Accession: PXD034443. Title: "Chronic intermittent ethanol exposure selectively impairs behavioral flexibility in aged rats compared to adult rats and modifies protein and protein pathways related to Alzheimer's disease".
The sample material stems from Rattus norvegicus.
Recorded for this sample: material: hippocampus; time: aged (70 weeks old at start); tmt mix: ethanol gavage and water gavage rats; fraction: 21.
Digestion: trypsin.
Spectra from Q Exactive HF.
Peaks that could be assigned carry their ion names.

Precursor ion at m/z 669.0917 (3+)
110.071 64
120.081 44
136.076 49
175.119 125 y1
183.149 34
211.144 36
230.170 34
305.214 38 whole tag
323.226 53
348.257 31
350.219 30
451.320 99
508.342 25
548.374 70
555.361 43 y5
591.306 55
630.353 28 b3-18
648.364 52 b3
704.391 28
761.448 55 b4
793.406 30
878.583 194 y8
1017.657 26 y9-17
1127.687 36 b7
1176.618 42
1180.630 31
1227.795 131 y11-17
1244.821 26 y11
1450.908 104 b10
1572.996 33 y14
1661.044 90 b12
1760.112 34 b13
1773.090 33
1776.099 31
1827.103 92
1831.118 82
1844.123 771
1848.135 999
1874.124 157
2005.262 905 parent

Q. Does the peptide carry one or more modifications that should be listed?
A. Yes, a TMTpro tag on the N-terminus.

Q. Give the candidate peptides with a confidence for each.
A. (+304.21)-QQSLPLRPIIPLVAR
How sure: 99%

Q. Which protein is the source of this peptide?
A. TBC domain-containing protein (Tbc1d22b, A6JJV3), residues 152 to 166.

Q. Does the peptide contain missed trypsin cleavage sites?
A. Missed sites: 0.

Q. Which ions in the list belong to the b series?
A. b3, b4, b7, b10, b12 and b13.